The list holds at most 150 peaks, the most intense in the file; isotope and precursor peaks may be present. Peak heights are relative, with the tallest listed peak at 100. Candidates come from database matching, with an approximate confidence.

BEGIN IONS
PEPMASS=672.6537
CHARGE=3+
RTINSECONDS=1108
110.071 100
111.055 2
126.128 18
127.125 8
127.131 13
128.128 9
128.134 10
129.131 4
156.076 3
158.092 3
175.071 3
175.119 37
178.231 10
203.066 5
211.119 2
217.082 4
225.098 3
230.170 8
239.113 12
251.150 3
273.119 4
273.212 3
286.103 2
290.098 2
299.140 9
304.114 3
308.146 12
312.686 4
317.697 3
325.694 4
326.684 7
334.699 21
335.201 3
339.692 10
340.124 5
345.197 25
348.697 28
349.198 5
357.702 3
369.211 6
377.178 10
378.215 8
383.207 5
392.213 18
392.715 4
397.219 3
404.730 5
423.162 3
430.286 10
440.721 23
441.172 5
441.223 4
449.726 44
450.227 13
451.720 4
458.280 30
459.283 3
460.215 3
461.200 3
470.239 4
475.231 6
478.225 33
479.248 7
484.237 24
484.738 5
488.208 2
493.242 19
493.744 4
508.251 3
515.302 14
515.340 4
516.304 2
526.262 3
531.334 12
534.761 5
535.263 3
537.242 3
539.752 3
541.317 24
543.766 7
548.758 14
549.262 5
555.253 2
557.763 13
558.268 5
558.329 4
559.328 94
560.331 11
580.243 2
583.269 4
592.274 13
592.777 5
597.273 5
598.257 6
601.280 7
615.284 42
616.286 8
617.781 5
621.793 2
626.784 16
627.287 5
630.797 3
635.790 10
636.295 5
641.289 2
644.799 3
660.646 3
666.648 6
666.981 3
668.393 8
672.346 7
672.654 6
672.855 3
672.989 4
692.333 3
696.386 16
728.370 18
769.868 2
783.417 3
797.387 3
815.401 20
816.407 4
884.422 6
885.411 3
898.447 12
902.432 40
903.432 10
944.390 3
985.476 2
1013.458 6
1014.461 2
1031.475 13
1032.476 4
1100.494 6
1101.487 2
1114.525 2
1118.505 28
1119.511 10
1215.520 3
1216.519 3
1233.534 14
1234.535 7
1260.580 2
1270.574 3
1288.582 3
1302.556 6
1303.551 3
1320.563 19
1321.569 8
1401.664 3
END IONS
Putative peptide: [TMT6plex]-DLTHSDSESSLHTSDR
Reliability: 99%
Mods: a TMT 6/10/11-plex tag on the N-terminus
Monoisotopic mass: 2014.9395 Da
Error: -0.1 ppm
Matched intensity: 85%
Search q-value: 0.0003
Residues the ladder does not order: S14-D15
Marked peaks:
m/z 175.119: y1
m/z 377.178: y3
m/z 478.225: y4
m/z 615.284: y5
m/z 308.146: y5²⁺
m/z 728.370: y6
m/z 815.401: y7
m/z 902.432: y8
m/z 451.720: y8²⁺
m/z 1031.475: y9
m/z 1118.505: y10
m/z 1233.534: y11
m/z 1320.563: y12
m/z 345.197: b1
m/z 458.280: b2
m/z 559.328: b3
m/z 696.386: b4
m/z 348.697: b4²⁺
m/z 783.417: b5
m/z 392.213: b5²⁺
m/z 898.447: b6
m/z 449.726: b6²⁺
m/z 985.476: b7
m/z 493.242: b7²⁺
m/z 1114.525: b8
m/z 557.763: b8²⁺
m/z 601.280: b9²⁺
m/z 1288.582: b10
m/z 644.799: b10²⁺
m/z 1401.664: b11
m/z 769.868: b12²⁺
m/z 158.092: y1-NH3
m/z 273.119: y2-NH3
m/z 460.215: y4-H2O
m/z 461.200: y4-NH3
m/z 597.273: y5-H2O
m/z 598.257: y5-NH3
m/z 299.140: y5-H2O²⁺
m/z 797.387: y7-H2O
m/z 884.422: y8-H2O
m/z 885.411: y8-NH3
m/z 1013.458: y9-H2O
m/z 1100.494: y10-H2O
m/z 1215.520: y11-H2O
m/z 1302.556: y12-H2O
m/z 541.317: b3-H2O
m/z 339.692: b4-H2O²⁺
m/z 383.207: b5-H2O²⁺
m/z 440.721: b6-H2O²⁺
m/z 484.237: b7-H2O²⁺
m/z 548.758: b8-H2O²⁺
m/z 592.274: b9-H2O²⁺
m/z 1270.574: b10-H2O
m/z 635.790: b10-H2O²⁺
m/z 692.333: b11-H2O²⁺
m/z 430.286: a2
m/z 531.334: a3
m/z 668.393: a4
m/z 666.648: p-H2O³⁺
m/z 672.654: p³⁺
m/z 175.071: internal SS
m/z 203.066: internal SD
m/z 211.119: internal TH-CO
m/z 217.082: internal SE
m/z 225.098: internal HS
m/z 239.113: internal TH
m/z 251.150: internal LH
m/z 286.103: internal SES-H2O
m/z 290.098: internal SDS
m/z 304.114: internal SES
m/z 340.124: internal HSD
m/z 441.172: internal THSD
m/z 110.071: imm. H
m/z 230.170: cleaved tag
m/z 126.128: tag reporter
m/z 127.125: tag reporter
m/z 127.131: tag reporter
m/z 128.128: tag reporter
m/z 128.134: tag reporter
m/z 129.131: tag reporter
m/z 349.198: b4²⁺ isotope
m/z 392.715: b5²⁺ isotope
m/z 441.223: b6-H2O²⁺ isotope
m/z 450.227: b6²⁺ isotope
m/z 459.283: b2 isotope
m/z 484.738: b7-H2O²⁺ isotope
m/z 493.744: b7²⁺ isotope
m/z 549.262: b8-H2O²⁺ isotope
m/z 558.268: b8²⁺ isotope
m/z 560.331: b3 isotope
m/z 592.777: b9-H2O²⁺ isotope
m/z 616.286: y5 isotope
m/z 636.295: b10-H2O²⁺ isotope
m/z 666.981: p-H2O³⁺ isotope
m/z 672.989: p³⁺ isotope
m/z 816.407: y7 isotope
m/z 903.432: y8 isotope
m/z 1014.461: y9-H2O isotope
m/z 1032.476: y9 isotope
m/z 1119.511: y10 isotope
m/z 1216.519: y11-H2O isotope
m/z 1234.535: y11 isotope
m/z 1303.551: y12-H2O isotope
m/z 1321.569: y12 isotope

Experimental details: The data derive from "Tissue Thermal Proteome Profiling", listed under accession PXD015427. Source species: Rattus norvegicus. The peptides come from proteins digested with trypsin. The peptide ions were fragmented by HCD; the mass spectrometer was Q Exactive.